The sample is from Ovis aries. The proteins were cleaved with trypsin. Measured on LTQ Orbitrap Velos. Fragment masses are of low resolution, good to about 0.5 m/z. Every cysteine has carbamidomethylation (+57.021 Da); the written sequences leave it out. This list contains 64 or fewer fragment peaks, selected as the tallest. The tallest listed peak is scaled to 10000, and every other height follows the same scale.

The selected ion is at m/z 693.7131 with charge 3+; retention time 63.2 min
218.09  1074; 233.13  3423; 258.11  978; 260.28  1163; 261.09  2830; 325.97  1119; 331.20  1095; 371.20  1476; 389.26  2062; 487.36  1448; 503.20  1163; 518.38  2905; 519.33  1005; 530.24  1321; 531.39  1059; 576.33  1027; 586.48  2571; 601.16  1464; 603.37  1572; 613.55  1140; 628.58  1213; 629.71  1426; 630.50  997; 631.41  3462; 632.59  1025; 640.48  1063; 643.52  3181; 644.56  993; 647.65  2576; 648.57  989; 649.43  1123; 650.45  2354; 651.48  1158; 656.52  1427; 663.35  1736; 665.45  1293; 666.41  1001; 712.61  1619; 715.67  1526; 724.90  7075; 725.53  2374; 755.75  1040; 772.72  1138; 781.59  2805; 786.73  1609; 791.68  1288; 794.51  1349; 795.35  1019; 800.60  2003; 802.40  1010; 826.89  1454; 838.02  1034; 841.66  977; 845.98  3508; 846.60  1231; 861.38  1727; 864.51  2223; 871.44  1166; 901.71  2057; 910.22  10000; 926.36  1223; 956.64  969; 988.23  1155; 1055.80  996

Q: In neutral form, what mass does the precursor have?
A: The value is 2078.117 Da, the product of (m/z − 1.00728) and 3.

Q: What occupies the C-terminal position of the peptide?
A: Lysine [K].

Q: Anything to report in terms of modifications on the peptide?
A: Negative.

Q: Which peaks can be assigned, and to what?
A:
y2 +LK	260.28
y4 +IN	487.36
y10++	586.48
y11++ +N	643.52
y12++ +Y	724.90
y13++ +I	781.59
y14++ +E	845.98
y15++ +Q	910.22
b2 +FL	261.09
b3 +Q	389.26
b4 +E	518.38
b5 +I	631.41
b6 +Y	794.51
b3-H2O	371.20
a2	233.13
b10-H2O++ or a5	603.37
b4 13C	519.33
b5 13C	632.59

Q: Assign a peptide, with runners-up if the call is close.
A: FLQEIYNSNNQKIINLK
Reliability: 99%